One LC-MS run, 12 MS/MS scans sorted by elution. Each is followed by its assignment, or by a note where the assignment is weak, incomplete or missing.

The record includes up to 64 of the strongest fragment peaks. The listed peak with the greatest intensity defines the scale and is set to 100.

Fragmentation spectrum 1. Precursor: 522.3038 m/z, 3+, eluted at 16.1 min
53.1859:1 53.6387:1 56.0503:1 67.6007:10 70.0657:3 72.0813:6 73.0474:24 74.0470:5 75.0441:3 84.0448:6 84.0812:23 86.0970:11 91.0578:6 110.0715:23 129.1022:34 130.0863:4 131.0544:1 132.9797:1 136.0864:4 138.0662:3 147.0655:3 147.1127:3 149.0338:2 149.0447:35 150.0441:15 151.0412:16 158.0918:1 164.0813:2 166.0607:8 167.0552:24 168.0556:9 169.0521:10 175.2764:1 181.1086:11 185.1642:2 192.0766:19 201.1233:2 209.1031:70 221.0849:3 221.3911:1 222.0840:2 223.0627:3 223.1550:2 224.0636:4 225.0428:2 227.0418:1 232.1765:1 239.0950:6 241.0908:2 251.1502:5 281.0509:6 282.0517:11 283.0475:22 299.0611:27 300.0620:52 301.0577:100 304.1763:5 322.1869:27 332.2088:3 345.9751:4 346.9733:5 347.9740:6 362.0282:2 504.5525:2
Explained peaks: -
Shortlist: unidentified

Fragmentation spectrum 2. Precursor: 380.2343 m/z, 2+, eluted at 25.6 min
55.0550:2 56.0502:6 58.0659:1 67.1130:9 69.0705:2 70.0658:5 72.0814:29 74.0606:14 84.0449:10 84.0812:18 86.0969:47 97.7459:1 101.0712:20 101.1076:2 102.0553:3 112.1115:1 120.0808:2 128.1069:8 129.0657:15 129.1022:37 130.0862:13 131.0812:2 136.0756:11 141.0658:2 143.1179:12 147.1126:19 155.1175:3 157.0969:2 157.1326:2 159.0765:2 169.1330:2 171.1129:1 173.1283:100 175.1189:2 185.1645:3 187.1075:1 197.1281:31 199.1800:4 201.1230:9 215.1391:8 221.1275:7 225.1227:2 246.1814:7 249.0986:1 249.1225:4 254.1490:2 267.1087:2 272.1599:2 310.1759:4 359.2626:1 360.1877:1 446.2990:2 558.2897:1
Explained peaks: 147.11 (y1), 246.18 (y2), 359.26 (y3), 446.30 (y4), 129.10 (y1-H2O), 130.09 (y1-NH3), 225.12 (b2-H2O), 102.06 (a1), 215.14 (a2), 254.15 (int. IAS-H2O), 272.16 (int. IAS), 72.08 (immonium V), 84.04 (immonium E-H2O), 84.08 (immonium K-NH3), 86.10 (immonium L/I), 101.11 (immonium K)
Shortlist:
* EIASIVK, probability 60%

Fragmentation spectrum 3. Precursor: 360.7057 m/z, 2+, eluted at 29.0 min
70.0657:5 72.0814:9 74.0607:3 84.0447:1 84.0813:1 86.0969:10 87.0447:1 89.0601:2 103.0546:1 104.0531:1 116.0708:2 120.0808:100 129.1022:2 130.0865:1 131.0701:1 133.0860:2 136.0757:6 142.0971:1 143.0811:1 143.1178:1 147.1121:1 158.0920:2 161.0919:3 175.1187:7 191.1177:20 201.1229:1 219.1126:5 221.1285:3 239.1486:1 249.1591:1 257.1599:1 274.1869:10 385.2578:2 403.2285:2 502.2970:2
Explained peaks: -
Shortlist: unknown

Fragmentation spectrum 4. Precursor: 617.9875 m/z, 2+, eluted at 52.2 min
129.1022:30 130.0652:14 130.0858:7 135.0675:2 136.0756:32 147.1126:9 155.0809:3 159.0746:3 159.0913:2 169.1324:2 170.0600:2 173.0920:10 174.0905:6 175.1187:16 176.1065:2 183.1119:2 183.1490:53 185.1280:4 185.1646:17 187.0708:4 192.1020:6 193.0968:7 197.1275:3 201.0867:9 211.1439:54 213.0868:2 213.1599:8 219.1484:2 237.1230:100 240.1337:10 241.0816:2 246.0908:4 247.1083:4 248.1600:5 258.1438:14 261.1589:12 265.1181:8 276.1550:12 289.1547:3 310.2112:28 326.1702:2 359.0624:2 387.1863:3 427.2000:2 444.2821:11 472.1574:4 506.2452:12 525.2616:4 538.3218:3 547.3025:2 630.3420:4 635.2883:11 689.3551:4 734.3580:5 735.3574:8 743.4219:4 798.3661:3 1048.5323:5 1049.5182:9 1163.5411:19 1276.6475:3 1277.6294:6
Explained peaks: -
Shortlist: unknown

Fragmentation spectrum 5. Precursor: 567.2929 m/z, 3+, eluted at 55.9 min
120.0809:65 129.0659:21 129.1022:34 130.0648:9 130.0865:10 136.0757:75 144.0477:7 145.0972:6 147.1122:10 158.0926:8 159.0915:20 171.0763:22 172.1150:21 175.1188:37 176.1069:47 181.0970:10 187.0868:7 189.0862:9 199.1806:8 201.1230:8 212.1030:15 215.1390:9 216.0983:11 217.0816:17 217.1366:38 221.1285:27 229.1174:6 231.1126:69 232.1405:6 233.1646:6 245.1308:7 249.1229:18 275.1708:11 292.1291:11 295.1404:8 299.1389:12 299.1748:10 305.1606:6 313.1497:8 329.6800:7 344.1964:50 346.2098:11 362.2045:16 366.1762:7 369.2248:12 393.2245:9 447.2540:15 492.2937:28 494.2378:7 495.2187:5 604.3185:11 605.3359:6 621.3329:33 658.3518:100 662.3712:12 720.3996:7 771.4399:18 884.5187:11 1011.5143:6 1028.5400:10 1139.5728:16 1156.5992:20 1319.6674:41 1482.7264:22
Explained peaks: 175.12 (y1), 393.22 (y3), 492.29 (y4), 621.33 (y5), 720.40 (y6), 216.10 (b2), 158.09 (y1-NH3), 305.16 (y2-NH3), 299.14 (b3-H2O), 120.08 (immonium F)
Shortlist:
* TNTTKFDATVEVAFR, probability 90%
Calculated monoisotopic mass: 1698.8577 Da
Another precursor seems to contribute: TDYYQYWGPRPPR, 3+, precursor 566.94. Ions: 217.08 (b2), 369.22 (y3), 1028.54 (y8), 1156.60 (y9), 1319.67 (y10), 1482.73 (y11)

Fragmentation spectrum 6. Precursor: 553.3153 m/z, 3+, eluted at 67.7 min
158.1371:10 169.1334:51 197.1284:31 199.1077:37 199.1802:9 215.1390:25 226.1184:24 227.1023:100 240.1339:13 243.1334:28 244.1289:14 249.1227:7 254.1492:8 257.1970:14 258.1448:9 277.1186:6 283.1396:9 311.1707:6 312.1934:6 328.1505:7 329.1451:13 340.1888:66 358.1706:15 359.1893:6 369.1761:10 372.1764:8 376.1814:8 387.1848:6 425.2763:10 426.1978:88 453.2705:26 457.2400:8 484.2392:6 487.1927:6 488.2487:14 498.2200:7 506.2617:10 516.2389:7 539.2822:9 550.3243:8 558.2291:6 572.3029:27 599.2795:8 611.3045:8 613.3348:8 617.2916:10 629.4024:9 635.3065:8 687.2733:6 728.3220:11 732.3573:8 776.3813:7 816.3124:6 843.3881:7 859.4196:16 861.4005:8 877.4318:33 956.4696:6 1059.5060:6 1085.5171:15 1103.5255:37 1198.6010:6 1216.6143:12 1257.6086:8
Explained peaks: -
Shortlist: none found

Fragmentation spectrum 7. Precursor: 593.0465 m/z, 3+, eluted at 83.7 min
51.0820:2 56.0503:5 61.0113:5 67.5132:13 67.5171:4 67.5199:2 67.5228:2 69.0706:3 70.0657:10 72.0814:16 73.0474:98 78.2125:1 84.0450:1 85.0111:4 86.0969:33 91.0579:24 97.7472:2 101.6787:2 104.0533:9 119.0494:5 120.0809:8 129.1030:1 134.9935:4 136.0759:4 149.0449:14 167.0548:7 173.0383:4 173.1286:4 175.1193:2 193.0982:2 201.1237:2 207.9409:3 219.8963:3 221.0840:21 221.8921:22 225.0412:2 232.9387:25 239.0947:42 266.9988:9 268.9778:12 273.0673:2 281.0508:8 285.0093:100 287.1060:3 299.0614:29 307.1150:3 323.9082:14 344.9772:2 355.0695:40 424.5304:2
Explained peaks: -
Shortlist: no confident match

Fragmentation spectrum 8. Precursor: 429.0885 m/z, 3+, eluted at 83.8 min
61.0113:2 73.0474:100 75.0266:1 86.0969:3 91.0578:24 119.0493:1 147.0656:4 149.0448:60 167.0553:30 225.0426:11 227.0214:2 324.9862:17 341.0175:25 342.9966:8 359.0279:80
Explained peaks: -
Shortlist: unassigned

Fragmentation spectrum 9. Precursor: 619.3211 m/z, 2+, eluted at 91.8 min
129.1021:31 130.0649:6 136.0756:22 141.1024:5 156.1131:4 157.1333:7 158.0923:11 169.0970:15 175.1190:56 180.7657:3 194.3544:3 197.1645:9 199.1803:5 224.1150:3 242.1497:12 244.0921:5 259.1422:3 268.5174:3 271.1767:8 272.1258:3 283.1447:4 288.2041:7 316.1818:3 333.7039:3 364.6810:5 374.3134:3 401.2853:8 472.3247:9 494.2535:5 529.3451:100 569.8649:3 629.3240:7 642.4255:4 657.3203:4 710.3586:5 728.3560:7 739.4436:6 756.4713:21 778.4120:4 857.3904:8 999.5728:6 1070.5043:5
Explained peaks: -
Shortlist: unknown

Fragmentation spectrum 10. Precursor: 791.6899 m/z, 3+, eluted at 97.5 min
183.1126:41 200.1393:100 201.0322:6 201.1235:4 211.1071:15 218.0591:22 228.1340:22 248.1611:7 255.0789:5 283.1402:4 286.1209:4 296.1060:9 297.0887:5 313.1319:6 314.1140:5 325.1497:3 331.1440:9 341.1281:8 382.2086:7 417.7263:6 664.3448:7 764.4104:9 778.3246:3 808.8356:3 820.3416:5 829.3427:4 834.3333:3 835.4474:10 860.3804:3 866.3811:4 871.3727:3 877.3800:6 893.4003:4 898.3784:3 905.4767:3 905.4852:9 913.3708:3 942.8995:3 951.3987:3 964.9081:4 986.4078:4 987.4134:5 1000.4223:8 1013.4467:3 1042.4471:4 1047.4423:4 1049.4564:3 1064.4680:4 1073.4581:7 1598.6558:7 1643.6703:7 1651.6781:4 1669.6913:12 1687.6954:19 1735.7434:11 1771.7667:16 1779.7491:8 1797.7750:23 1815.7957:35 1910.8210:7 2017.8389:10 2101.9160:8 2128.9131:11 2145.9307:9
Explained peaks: -
Shortlist: not identified

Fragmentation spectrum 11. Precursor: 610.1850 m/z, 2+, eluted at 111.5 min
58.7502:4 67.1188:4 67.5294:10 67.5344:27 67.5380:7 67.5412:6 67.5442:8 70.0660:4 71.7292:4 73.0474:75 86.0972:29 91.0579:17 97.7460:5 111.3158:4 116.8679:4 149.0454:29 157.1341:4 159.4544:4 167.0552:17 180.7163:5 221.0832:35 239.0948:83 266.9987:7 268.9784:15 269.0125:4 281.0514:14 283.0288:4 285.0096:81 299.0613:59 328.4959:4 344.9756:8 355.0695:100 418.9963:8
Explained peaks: -
Shortlist: no peptide assigned

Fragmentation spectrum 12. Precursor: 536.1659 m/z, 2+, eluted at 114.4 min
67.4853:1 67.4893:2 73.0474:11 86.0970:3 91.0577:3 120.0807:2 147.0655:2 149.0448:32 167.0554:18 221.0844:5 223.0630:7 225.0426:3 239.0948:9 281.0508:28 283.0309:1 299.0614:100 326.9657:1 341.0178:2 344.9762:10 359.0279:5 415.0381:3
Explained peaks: -
Shortlist: unidentified

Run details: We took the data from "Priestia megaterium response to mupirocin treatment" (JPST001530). The sample was taken from Priestia megaterium NBRC 15308 = ATCC 14581. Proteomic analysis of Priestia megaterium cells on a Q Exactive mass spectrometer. Cleaved with trypsin. The mass spectrometer was Q Exactive.